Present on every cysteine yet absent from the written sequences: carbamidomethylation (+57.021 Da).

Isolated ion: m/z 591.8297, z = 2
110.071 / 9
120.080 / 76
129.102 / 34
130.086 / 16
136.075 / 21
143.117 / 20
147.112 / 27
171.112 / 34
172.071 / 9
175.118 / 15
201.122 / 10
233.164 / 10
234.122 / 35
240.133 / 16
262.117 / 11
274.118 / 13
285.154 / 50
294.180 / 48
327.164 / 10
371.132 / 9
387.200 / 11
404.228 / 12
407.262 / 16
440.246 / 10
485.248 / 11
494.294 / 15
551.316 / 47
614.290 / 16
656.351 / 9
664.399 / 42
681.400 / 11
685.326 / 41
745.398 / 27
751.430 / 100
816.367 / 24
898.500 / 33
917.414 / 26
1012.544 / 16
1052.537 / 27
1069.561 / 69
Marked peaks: 147.112 [y1] | 294.180 [y2] | 407.262 [y3] | 494.294 [y4] | 551.316 [y5] | 664.399 [y6] | 751.430 [y7] | 898.500 [y8] | 1012.544 [y9] | 1069.561 [y10] | 171.112 [b2] | 285.154 [b3] | 129.102 [y1-H2O] | 130.086 [y1-NH3] | 1052.537 [y10-NH3] | 143.117 [a2] | 172.071 [int(GN)] | 201.122 [int(SL)] | 234.122 [int(NF-CO)] | 262.117 [int(NF)] | 120.080 [imm F]
Best match: IGNFSLGSIFK
Conf.: near certain
Modifications: none
Cleavages seen: 10 of 10
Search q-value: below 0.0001
From protein: At1g22630/F12K8_2 (At1g22630, Q9SKA5)
Position in protein: 39-49
Measured neutral mass: 1181.645 Da
Order taken from the database: none

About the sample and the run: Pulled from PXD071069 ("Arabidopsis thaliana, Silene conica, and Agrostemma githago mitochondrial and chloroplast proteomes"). Sample details: organism: Arabidopsis thaliana; strain: Col-0; material: purified chloroplasts from rosette leaves; time: about 9 weeks after sowing; medium: potting mix, short day (10 h light); extract: PreOmics iST lysis, S-trap tryptic digest. The enzyme used for digestion was trypsin. Instrument: Q Exactive HF; fragmentation: HCD.